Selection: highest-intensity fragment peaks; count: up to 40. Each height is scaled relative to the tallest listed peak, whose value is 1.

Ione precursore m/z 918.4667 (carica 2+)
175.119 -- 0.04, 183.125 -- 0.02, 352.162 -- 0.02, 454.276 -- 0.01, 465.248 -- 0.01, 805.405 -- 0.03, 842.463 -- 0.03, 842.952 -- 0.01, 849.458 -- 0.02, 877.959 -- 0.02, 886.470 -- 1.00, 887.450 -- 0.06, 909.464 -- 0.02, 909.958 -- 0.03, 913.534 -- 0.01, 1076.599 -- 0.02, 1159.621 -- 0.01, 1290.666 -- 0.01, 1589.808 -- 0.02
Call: (+26)-RGEIMM(ox)YANQQLLAR (25%); (+26)-RGEIM(ox)MYANQQLLAR (15%)
Precursor neutral mass: 1834.919 Da
Peak labels, taking the likeliest candidate: y1 at 175.119; b1 at 183.125; b3-NH3 at 352.162; b4-NH3 at 465.248; precursor-CH4SO(2+) at 886.470; precursor-H2O(2+) at 909.464; precursor-NH3(2+) at 909.958; y8 at 913.534; y9 at 1076.599; y10-CH4SO at 1159.621; y11-CH4SO at 1290.666; y14-CH4SO at 1589.808

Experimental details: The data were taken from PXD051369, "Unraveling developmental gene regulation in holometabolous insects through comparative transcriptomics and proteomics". The sample originates from Bombyx mori. Protein digestion was performed with trypsin. Fragmentation was carried out by HCD, with Orbitrap Exploris 480 as the instrument.